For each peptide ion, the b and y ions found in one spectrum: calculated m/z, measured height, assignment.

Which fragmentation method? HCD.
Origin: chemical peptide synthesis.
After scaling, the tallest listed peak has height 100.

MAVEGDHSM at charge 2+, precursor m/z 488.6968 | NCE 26
150.058 2 y1
203.085 80 b2
237.090 3 y2
302.153 21 b3
338.124 1 y6^2
370.655 1 b7^2
374.149 7 y3
387.658 20 y7^2
414.171 3 b8^2
423.177 2 y8^2
431.196 5 b4
546.198 38 y5
675.240 66 y6
740.303 2 b7
774.309 100 y7
827.335 5 b8
845.346 60 y8

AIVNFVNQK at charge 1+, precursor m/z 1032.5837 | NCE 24
389.214 100 y3
398.240 5 b4
488.283 38 y4
545.308 41 b5
635.351 32 y5
644.377 42 b6
749.394 48 y6
758.420 28 b7
848.462 33 y7
886.478 55 b8

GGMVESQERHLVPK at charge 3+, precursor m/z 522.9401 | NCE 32
115.050 3 b2
147.113 8 y1
244.166 100 y2
246.091 19 b3
343.234 6 y3
345.159 2 b4
375.243 1 y6^2
456.318 1 y4
503.793 2 y8^2
547.309 19 y9^2
556.251 4 b10^2
593.377 1 y5
611.831 64 y10^2
661.365 63 y11^2
726.885 7 y12^2
749.478 1 y6
755.396 1 y13^2
974.436 1 b9
1093.611 1 y9

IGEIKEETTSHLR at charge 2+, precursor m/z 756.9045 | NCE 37
171.113 27 b2
175.119 32 y1
300.155 85 b3
425.262 9 y3
550.788 19 y9^2
613.342 7 y5
670.377 8 b6
700.362 14 y12^2
714.389 29 y6
843.432 51 y7
972.474 100 y8
1100.569 54 y9
1213.654 12 y10